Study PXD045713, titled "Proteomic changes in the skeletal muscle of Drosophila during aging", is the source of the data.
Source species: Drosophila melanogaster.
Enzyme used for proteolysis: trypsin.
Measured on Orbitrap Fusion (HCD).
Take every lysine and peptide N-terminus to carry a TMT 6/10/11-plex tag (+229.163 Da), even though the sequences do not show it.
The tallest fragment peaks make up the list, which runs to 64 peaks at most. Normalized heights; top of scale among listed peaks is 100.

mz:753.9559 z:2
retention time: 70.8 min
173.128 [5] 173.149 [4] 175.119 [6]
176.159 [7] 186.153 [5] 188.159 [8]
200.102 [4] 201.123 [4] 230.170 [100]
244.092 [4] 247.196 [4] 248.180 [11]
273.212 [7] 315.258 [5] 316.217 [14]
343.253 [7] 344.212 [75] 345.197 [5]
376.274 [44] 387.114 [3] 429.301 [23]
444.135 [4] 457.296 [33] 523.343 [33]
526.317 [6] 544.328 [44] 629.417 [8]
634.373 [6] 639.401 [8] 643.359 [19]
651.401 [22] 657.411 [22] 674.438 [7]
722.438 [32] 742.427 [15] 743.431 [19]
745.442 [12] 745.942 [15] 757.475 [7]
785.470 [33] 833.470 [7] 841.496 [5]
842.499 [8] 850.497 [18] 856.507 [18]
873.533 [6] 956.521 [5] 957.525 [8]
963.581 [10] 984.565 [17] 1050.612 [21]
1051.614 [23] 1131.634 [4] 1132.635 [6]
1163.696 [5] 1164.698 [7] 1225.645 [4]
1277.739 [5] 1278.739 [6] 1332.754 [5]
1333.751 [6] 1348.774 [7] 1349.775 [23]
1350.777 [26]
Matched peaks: 376.27 is y(1) +K; 523.34 is y(2) +F; 651.40 is y(3) +Q; 722.44 is y(4) +A; 850.50 is y(5) +Q; 963.58 is y(6) +L; 1050.61 is y(7) +S; 1163.70 is y(8) +I; 344.21 is b(1) +N; 457.30 is b(2) +I; 544.33 is b(3) +S; 657.41 is b(4) +L; 785.47 is b(5) +Q; 856.51 is b(6) +A; 984.57 is b(7) +Q; 1131.63 is b(8) +F; 634.37 is y(3)-NH3; 833.47 is y(5)-NH3; 526.32 is b(3)-H2O; 639.40 is b(4)-H2O; 316.22 is a(1); 429.30 is a(2); 629.42 is a(4); 757.48 is a(5); 745.44 is precursor-NH3²⁺; 173.13 is int. IS-CO; 200.10 is int. QA; 201.12 is int. IS; 230.17 is intact tag; 745.94 is precursor-NH3²⁺ 13C; 1051.61 is y(7) 13C; 1132.64 is b(8) 13C; 1164.70 is y(8) 13C
Interpretation: NISLQAQFK (secure)
Modified residues: only the fixed ones; Formula: C63[13C]8H117N15[15N]2O18; Monoisotopic mass: 1505.8972 Da; Matched intensity: 73%; Protein match: RE72291p (GM130, Q8IGK8); Residues: 373-381; Neutral mass: 1505.897 Da; Order not fixed by the main ion series: none